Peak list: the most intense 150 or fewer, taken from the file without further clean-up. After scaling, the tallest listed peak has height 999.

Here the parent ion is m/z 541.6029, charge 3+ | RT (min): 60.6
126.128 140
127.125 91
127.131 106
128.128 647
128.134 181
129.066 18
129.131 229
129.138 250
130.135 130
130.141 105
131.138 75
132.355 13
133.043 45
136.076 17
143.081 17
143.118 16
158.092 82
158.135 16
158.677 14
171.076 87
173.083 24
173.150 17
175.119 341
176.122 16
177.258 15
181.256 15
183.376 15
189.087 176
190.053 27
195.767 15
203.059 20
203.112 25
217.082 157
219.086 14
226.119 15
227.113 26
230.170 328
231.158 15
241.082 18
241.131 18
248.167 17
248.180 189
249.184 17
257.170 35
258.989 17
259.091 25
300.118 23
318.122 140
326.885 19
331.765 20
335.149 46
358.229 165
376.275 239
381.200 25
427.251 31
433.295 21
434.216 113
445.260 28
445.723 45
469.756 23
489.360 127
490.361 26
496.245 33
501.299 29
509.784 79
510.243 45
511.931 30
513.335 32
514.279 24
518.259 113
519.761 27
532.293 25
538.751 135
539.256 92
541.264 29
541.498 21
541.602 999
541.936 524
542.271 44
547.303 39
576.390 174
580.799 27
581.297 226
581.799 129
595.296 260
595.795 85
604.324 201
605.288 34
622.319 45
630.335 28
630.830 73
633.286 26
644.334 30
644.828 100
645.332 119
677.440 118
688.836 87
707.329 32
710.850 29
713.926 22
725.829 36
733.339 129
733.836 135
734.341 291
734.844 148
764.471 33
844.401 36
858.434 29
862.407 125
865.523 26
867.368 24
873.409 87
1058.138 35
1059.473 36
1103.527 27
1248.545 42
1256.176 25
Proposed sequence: [+229.1629]-QC[+57.0215]SREEGLVC[+57.0215]R, probability 99%
Modified residues: a TMT 6/10/11-plex tag on the N-terminus, carbamidomethylation on C2 and carbamidomethylation on C10
Formula: C61[13C]4H112N21[15N]O22S2
Precursor mass error: +0.1 ppm
Matched intensity: 62%
Cleavages seen: 10 of 10
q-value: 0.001
Protein match: Mucin-5AC (MUC5AC, P98088)
Protein's organism: Homo sapiens
Neutral mass: 1621.787 Da
Marked peaks: 175.119 y1; 335.149 y2; 434.216 y3; 547.303 y4; 604.324 y5; 862.407 y7; 633.286 y10^2; 358.229 b1; 518.259 b2; 605.288 b3; 381.200 b4^2; 445.723 b5^2; 510.243 b6^2; 538.751 b7^2; 595.296 b8^2; 644.828 b9^2; 158.092 y1-17; 318.122 y2-17; 844.401 y7-18; 1248.545 y10-17; 873.409 b5-17; 1059.473 b7-17; 541.602 p^3; 133.043 immonium C(cam); 230.170 whole tag; 126.128 tag reporter; 127.125 tag reporter; 127.131 tag reporter; 128.128 tag reporter; 128.134 tag reporter; 129.131 tag reporter; 129.138 tag reporter; 130.135 tag reporter; 130.141 tag reporter; 131.138 tag reporter; 176.122 y1+i; 539.256 b7^2+i; 541.936 p^3+i; 542.271 p^3+2i; 595.795 b8^2+i; 645.332 b9^2+i

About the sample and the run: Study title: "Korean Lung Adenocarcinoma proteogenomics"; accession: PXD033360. The origin of the sample is Homo sapiens. Proteins were digested with trypsin. Instrument = Q Exactive; fragmentation = HCD.